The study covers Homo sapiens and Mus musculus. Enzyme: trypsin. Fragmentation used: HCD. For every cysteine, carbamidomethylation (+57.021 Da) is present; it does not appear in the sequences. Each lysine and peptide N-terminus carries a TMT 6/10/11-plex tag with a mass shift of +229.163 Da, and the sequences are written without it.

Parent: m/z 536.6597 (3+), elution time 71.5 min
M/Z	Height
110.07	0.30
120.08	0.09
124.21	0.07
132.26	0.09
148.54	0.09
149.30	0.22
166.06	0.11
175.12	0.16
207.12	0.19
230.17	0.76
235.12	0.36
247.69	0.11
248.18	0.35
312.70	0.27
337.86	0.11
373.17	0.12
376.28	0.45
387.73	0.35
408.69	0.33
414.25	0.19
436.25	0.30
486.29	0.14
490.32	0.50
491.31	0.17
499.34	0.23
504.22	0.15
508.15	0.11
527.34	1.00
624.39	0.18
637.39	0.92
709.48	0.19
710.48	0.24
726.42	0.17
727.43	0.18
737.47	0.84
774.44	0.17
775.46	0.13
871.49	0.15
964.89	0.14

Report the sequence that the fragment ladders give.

Taking the precursor at m/z 536.6597 with its charge of 3+, we get a neutral mass of 1606.957 Da.

Reading from the C-terminal end, the y series starts at water plus a proton (19.018):
y1 376.28: +357.26 = K(+229.16)
y2 490.32: +114.04 = N
y3 637.39: +147.07 = F
y4 774.44: +137.05 = H
y5 871.49: +97.05 = P
Going from the last y ion to the whole peptide (MH+): 736.47 = an unassigned stretch

b ions in order from the N-terminus, measured from a proton (1.007):
b2 414.25: +413.24 = possibly P + S, after taking off the terminal +229.16
b3 527.34: +113.09 = L/I
b4 624.39: +97.05 = P
b5 737.47: +113.08 = L/I

That gives [413.24 Da]LPLPHFNK; these steps do not settle the rest. L = Leu or Ile.

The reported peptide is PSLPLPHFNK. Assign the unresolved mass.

Gap 413.24 -> [TMT6plex]-PS (413.248)
The whole peptide comes to 1606.960 Da, against 1606.957 measured.

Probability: 0.99
Annotated peaks:
376.28	y1
490.32	y2
637.39	y3
774.44	y4
387.73	y4 2+
871.49	y5
436.25	y5 2+
414.25	b2
527.34	b3
624.39	b4
737.47	b5
486.29	b7 2+
499.34	a3
207.12	int(PH-CO)
235.12	int(PH)
110.07	immonium H
120.08	immonium F
230.17	cleaved tag